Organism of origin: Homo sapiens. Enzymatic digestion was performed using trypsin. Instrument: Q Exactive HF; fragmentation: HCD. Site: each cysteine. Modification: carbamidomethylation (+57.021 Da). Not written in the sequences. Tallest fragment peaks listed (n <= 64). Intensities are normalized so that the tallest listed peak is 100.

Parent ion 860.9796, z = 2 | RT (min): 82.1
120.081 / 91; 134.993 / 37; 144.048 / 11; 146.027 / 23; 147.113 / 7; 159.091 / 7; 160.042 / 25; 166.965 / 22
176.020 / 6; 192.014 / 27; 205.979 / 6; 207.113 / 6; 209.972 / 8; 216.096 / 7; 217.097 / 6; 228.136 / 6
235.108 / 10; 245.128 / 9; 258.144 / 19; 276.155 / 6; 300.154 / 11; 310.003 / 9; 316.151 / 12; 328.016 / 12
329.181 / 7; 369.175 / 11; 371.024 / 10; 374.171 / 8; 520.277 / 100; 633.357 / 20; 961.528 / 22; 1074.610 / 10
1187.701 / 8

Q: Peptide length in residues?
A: 15 amino acid residues.

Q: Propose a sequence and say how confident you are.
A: FSLDALITNILPFEK (prob. 99%)

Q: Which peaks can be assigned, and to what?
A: 120.08 -> immonium F; 147.11 -> y1; 207.11 -> a2; 216.10 -> int. TN; 217.10 -> b2-H2O; 228.14 -> int. NI; 235.11 -> b2; 245.13 -> int. PF; 258.14 -> y2-H2O; 276.16 -> y2; 300.15 -> int. LDA; 316.15 -> int. SLD; 329.18 -> int. ITN; 374.17 -> int. PFE; 520.28 -> y4; 633.36 -> y5; 961.53 -> y8; 1074.61 -> y9; 1187.70 -> y10

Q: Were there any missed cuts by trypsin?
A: It has none.

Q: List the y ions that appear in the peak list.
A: y1, y2, y4, y5, y8, y9 and y10.